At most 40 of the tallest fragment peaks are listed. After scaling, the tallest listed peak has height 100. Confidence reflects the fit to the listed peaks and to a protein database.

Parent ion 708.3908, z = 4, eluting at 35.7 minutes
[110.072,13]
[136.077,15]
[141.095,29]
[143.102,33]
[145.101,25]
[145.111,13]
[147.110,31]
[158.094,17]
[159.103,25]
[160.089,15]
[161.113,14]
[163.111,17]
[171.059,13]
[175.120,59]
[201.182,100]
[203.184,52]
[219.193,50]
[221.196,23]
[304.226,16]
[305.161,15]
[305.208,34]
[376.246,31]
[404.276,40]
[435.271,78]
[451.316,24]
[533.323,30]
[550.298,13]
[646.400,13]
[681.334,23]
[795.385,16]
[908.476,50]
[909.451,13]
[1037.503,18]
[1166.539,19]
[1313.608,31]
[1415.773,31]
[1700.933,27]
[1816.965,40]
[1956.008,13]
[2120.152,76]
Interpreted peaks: y1 +R 175.120; y11 1700.933; b1 +[iTRAQ8plex]-V 404.276; b2 +E 533.323; b3 +L 646.400; y1-NH3 158.094; immonium Y 136.077
Top hit: [iTRAQ8plex]-VELQELNDRFANYIDK[iTRAQ8plex]VR
Posterior probability: 0.90
Molecular formula: C112[13C]14H204N34[15N]2O37
Explained intensity: 17%
Cleavages seen: 5 of 17
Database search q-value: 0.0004
Source protein: Vimentin (Vim, P20152)
Order not fixed by the main ion series: Q4-N7, D8-V17

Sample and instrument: Species of origin: Mus musculus. Sample conditions: material: cultured fibroblast cells; time: 24 h treatment; medium: DMEM with 10% fetal bovine serum; mixed in run: normal NIH-3T3 and Ras-transformed NIH-3T3 cells treated with vehicle (DMSO), geldanamycin, PU-H71 or pochoxime A. Protease: trypsin. Acquisition was done on TripleTOF 5600.